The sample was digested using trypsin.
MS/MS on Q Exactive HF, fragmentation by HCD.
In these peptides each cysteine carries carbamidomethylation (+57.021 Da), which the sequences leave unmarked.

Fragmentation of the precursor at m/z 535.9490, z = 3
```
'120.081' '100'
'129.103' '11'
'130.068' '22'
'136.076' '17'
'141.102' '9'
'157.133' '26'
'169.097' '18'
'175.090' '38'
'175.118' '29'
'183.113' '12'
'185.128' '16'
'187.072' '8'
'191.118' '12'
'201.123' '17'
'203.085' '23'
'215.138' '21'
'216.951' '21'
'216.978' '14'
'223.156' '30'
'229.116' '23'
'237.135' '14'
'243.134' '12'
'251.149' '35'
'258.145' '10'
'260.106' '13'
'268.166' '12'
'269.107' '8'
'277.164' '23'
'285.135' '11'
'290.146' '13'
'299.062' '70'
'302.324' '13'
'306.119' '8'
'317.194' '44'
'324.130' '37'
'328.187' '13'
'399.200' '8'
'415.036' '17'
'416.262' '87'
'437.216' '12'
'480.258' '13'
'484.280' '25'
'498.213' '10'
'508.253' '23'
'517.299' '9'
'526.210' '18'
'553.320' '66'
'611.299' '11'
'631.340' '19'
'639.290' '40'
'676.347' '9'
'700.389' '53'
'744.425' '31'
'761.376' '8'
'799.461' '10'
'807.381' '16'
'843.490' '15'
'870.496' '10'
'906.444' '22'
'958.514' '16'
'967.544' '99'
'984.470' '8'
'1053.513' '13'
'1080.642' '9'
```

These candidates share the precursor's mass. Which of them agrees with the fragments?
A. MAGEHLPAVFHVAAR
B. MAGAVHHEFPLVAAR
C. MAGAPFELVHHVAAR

A. For the b and y ions, the match counts are 18 for A, 5 for B and 8 for C.

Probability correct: 0.99
Fragment annotation:
120.081	immonium F
967.544	y9
416.262	y4
553.320	y5
700.389	y6
317.194	y3
639.290	b6
175.090	a2
324.130	int. GEH
251.149	int. HL
223.156	int. HL-CO
175.118	y1
484.280	y9++
277.164	y5++
203.085	b2
906.444	b9
169.097	int. PA
526.210	b5
807.381	b8
237.135	int. HV
260.106	b3
1053.513	b10
437.216	int. GEHL
268.166	int. PAV
285.135	int. FH
611.299	a6
799.461	y7
498.213	a5
870.496	y8
1080.642	y10
141.102	int. PA-CO
306.119	int. GEH-H2O
187.072	int. GE